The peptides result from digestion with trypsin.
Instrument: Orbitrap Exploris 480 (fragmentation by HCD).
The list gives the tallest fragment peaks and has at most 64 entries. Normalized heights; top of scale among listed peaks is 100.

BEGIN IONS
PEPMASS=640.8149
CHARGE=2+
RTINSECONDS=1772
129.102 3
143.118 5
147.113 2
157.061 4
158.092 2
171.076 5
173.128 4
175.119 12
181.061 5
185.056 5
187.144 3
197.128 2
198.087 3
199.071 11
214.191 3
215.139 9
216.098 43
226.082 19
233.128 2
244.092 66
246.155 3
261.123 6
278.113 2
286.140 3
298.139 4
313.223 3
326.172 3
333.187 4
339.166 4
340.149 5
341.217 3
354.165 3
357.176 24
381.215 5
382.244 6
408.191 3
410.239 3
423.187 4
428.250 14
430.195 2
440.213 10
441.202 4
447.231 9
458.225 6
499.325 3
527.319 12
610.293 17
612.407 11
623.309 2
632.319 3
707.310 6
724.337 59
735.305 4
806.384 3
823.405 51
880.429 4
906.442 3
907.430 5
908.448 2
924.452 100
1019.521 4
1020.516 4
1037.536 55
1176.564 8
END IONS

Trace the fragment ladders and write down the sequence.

A precursor at m/z 640.8149 with charge 2+ means a neutral mass of 1279.615 Da.

In the y series, reading runs from the C-terminus and begins at water plus a proton (19.018):
y1 175.119: +156.101 = R
y2 246.155: +71.036 = A
y3 333.187: +87.032 = S
y4 447.231: +114.044 = N
y5 610.293: +163.062 = Y
y6 724.337: +114.044 = N
y7 823.405: +99.068 = V
y8 924.452: +101.047 = T
y9 1037.536: +113.084 = L/I
From the last y ion up to MH+: 243.09 = a gap (could be D + Q, or E + N, or G + W, in either order)

Start at 1.007 (a proton) and follow the b series from the N-terminus:
b2 244.092: +243.085 = a gap (could be D + Q, or E + N, or G + W, in either order)
b3 357.176: +113.084 = L/I
b4 458.225: +101.049 = T

Combined: [gap 243.085]LTVNYNSAR. These steps give only the mass of each gap. Leu and Ile weigh the same, so both are written L.

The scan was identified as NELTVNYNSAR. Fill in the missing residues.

- NE: calculated 243.086, observed 243.085
Whole peptide: calculated 1279.616 Da, measured 1279.615.

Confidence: confident
Assigned peaks:
* 158.092 = y1-NH3
* 175.119 = y1
* 187.144 = LT-CO internal
* 197.128 = LT-H2O internal
* 215.139 = LT internal
* 216.098 = a2
* 226.082 = b2-H2O
* 244.092 = b2
* 246.155 = y2
* 278.113 = NY internal
* 333.187 = y3
* 339.166 = b3-H2O
* 340.149 = b3-NH3
* 357.176 = b3
* 428.250 = LTVN internal
* 440.213 = b4-H2O
* 441.202 = b4-NH3
* 447.231 = y4
* 458.225 = b4
* 610.293 = y5
* 707.310 = y6-NH3
* 724.337 = y6
* 806.384 = y7-NH3
* 823.405 = y7
* 906.442 = y8-H2O
* 907.430 = y8-NH3
* 924.452 = y8
* 1019.521 = y9-H2O
* 1020.516 = y9-NH3
* 1037.536 = y9